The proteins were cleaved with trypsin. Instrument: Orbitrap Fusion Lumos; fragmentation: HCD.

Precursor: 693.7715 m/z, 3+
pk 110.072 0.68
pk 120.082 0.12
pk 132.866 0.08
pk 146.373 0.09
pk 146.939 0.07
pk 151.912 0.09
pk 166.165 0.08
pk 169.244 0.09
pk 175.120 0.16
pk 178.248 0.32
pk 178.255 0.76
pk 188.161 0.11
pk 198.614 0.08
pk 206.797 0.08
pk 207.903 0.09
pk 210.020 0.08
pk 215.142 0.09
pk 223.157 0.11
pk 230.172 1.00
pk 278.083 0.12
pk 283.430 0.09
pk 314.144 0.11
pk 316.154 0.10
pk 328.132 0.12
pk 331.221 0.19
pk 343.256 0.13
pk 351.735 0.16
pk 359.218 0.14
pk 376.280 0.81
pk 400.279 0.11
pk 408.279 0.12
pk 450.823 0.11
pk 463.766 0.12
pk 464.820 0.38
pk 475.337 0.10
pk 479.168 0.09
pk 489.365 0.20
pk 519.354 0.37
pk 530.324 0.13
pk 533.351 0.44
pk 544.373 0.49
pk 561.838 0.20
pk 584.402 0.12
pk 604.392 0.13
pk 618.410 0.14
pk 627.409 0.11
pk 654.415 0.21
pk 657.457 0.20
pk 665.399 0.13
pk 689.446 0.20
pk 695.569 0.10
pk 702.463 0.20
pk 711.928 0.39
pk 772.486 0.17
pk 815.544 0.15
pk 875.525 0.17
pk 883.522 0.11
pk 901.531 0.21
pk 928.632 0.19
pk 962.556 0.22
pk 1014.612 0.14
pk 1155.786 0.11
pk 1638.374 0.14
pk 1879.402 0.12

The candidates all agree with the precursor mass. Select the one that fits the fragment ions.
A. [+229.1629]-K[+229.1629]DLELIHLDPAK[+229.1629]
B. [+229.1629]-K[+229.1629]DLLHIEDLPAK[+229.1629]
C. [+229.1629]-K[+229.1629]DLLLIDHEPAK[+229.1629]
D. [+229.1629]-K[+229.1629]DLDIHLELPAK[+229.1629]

B; [+229.1629]-K[+229.1629]DLLHIEDLPAK[+229.1629].

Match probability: 0.99
Labelled peaks: 230.17 -> cleaved tag, 376.28 -> y1, 110.07 -> imm H, 544.37 -> y3, 533.35 -> b5^2+, 711.93 -> b8^2+, 464.82 -> b4^2+, 654.42 -> b7^2+, 901.53 -> y6, 702.46 -> b2, 657.46 -> y4, 928.63 -> b4, 772.49 -> y5, 351.74 -> b2^2+, 815.54 -> b3, 1014.61 -> y7, 408.28 -> b3^2+, 883.52 -> y6-H2O